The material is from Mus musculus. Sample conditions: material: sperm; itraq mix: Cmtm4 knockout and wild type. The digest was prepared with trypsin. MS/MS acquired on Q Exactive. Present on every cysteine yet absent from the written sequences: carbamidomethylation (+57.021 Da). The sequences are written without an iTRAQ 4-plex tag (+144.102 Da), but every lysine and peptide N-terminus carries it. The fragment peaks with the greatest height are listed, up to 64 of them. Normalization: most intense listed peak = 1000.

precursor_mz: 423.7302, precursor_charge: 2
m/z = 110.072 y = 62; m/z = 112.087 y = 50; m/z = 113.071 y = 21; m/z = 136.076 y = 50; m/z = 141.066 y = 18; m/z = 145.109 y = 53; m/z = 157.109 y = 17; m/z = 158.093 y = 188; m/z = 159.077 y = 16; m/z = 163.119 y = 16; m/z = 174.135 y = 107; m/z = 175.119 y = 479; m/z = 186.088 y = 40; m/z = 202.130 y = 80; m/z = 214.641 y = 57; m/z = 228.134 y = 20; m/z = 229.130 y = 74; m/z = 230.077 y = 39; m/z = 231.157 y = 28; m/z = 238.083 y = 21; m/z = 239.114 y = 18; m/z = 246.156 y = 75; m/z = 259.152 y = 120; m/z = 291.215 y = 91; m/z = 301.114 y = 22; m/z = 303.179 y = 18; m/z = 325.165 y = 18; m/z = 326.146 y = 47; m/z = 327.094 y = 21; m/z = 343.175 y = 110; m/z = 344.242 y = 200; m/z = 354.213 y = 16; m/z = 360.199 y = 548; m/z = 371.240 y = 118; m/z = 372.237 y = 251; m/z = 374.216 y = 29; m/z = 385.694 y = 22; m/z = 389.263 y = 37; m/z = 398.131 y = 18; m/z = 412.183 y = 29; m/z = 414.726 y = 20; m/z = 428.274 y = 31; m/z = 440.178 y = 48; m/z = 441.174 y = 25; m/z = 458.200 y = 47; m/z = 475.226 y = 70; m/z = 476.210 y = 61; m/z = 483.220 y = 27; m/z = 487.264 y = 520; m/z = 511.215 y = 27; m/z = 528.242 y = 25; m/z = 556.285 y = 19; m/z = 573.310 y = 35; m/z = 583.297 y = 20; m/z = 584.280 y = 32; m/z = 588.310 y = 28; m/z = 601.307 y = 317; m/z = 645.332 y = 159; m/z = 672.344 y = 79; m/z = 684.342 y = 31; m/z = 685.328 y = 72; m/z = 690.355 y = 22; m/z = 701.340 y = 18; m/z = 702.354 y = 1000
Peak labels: {"175.119": "y1", "246.156": "y2", "360.199": "y3", "475.226": "y4", "588.310": "y5", "645.332": "y6", "202.130": "b1", "259.152": "b2", "372.237": "b3", "487.264": "b4", "601.307": "b5", "672.344": "b6", "157.109": "y1-H2O", "158.093": "y1-NH3", "229.130": "y2-NH3", "343.175": "y3-NH3", "458.200": "y4-NH3", "583.297": "b5-H2O", "584.280": "b5-NH3", "174.135": "a1", "231.157": "a2", "344.242": "a3", "573.310": "a5", "414.726": "precursor-H2O^2+", "186.088": "internal NA", "230.077": "internal DN", "301.114": "internal DNA", "112.087": "imm R-NH3", "145.109": "whole tag"}
Sequence: GGLDNAR - 99%
PTMs: only the fixed ones
Error: -2.2 ppm
Explained intensity: 64%
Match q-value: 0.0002
Protein match: Glutamine synthetase (Glul, P15105)
Protein's organism: Mus musculus